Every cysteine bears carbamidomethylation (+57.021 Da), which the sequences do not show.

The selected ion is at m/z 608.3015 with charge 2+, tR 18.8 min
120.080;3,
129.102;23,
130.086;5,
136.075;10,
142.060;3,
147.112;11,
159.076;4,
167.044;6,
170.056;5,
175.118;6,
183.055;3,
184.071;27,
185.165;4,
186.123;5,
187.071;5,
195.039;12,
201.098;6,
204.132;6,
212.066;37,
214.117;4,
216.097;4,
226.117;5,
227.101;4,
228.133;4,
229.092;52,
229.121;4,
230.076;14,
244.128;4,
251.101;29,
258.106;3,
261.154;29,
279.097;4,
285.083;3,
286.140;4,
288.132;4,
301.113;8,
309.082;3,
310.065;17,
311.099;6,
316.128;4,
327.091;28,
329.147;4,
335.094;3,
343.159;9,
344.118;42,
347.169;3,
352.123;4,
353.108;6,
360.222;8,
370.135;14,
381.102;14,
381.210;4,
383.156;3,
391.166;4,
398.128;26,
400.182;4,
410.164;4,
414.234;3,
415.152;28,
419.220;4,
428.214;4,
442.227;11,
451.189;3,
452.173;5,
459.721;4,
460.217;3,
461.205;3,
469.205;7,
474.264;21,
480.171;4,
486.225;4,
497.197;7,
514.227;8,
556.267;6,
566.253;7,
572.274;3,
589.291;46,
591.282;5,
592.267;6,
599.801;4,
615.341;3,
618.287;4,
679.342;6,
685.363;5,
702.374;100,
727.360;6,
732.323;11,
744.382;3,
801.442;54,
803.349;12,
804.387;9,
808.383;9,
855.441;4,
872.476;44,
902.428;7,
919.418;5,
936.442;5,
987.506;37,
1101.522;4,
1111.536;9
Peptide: NNDAVIDNVNK (99%)
Theoretical neutral mass: 1214.5891 Da
Error: -0.6 ppm
Bonds covered: 9 of 10
From protein: Guanyl-specific ribonuclease pgl-1 (pgl-1, Q9TZQ3)
Position in protein: 376-386
Species: Caenorhabditis elegans
Termini: one end was not made by the enzyme
Order not fixed by the main ion series: none
Fragment annotation:
- y1, 147.112
- y2, 261.154
- y3, 360.222
- y4, 474.264
- y5, 589.291
- y6, 702.374
- y7, 801.442
- y8, 872.476
- y9, 987.506
- b2, 229.092
- b3, 344.118
- b4, 415.152
- b5, 514.227
- y1-H2O, 129.102
- y1-NH3, 130.086
- y2-NH3, 244.128
- b2-NH3, 212.066
- b3-NH3, 327.091
- b4-NH3, 398.128
- b5-NH3, 497.197
- a2, 201.098
- a5, 486.225
- internal DA-CO, 159.076
- internal NV-CO, 186.123
- internal DA, 187.071
- internal NV, 214.117
- internal ND, 230.076
- internal DAV, 286.140
- internal NDA, 301.113
- internal DNV, 329.147
- internal IDN, 343.159
- internal NDAV, 400.182
- internal VIDN, 442.227

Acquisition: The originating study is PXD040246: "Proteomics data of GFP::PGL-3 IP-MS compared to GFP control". This one is from Caenorhabditis elegans. Sample details: material: embryos; treatment: heat stress (26 °C); extract: GFP-Trap immunoprecipitation. Protein digestion was performed with trypsin. The peptide ions were fragmented by HCD; the mass spectrometer was Orbitrap Exploris 480.